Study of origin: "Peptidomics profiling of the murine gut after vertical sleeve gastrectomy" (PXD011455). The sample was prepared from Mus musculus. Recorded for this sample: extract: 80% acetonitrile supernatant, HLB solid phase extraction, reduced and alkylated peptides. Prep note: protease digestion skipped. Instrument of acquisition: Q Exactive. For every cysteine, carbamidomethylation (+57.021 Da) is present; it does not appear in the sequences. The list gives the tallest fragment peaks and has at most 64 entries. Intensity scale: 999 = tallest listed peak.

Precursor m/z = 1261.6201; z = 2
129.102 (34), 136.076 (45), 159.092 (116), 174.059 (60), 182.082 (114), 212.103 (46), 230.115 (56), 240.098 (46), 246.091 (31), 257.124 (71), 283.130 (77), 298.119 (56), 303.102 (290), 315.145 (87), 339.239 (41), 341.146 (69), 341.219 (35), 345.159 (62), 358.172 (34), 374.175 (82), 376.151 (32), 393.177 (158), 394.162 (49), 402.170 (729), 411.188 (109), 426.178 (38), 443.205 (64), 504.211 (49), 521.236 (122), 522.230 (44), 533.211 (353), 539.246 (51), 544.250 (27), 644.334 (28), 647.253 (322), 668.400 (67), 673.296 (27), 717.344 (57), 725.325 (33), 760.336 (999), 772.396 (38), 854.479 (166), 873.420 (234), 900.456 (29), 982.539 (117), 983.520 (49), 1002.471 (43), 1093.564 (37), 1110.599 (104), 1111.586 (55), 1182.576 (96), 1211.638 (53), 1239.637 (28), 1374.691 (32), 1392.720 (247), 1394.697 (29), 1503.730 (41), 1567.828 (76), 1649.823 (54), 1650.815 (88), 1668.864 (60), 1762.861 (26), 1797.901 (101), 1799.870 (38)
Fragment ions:
* 182.08 = y1 +Y
* 283.13 = y2 +T
* 411.19 = y3 +Q
* 539.25 = y4 +Q
* 725.33 = y5 +W
* 1182.58 = y9
* 1392.72 = y11 +PI
* 1649.82 = y13 +EQ
* 174.06 = b1 +(+42.01)-M
* 303.10 = b2 +E
* 402.17 = b3 +V
* 533.21 = b4 +M
* 647.25 = b5 +N
* 760.34 = b6 +L
* 873.42 = b7 +I
* 1002.47 = b8 +E
* 1567.83 = b13
* 1668.86 = b14 +T
* 1797.90 = b15 +E
* 393.18 = y3-H2O
* 394.16 = y3-NH3
* 521.24 = y4-H2O
* 1374.69 = y11-H2O
* 374.18 = a3
* 212.10 = internal-QT-H2O
* 230.12 = internal-QT
* 246.09 = internal-MN
* 257.12 = internal-QQ
* 315.15 = internal-WQ
* 339.24 = internal-PIK
* 341.22 = internal-NLI
* 345.16 = internal-VMN
* 358.17 = internal-QQT
* 443.21 = internal-WQQ
* 544.25 = internal-WQQT
* 668.40 = internal-PIKVTE
* 136.08 = imm(Y)
* 159.09 = imm(W)
* 1650.82 = y13 13C
Matches:
1. (+42.01)-MEVMNLIEQPIKVTEWQQTY: 99%
Modified residues: acetylation on the N-terminus
Formula: C113H176N26O35S2
Share of listed intensity explained: 81%
Source protein: Junction plakoglobin (Jup, Q02257)
Protein positions: 1-20
Species: Mus musculus
Precursor neutral mass: 2521.226 Da
Order not shown by the fragments: P10-I11, K12-V13